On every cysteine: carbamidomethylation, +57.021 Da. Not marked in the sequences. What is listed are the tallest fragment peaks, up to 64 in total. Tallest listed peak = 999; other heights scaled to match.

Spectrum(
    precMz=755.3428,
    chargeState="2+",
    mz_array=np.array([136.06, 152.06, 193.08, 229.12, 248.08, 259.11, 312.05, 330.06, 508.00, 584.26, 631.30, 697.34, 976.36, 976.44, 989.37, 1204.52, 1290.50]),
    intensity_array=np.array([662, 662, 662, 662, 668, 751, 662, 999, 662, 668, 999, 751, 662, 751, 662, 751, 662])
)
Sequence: VEFSAPSGQDGEISS
Estimated confidence: 0.90
Modifications: none | Calculated monoisotopic mass: 1508.6631 Da | Mass error: +5.3 ppm | Cleavages seen: 5 of 14 | Protein match: tRNA pseudouridine synthase C (truC, P0AA41) | Species: Escherichia coli | Measured neutral mass: 1508.671 Da | Order not shown by the fragments: V1-E2, F3-A5, S7-E12
Ion assignments: 631.30 [b6] | 976.44 [y10] | 1204.52 [b12] | 193.08 [y2] | 229.12 [b2]

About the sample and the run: Biological source: Escherichia coli. Sample conditions: extract: phosphopeptide enrichment. The peptides come from proteins digested with trypsin. Note that the instrument was TripleTOF 5600.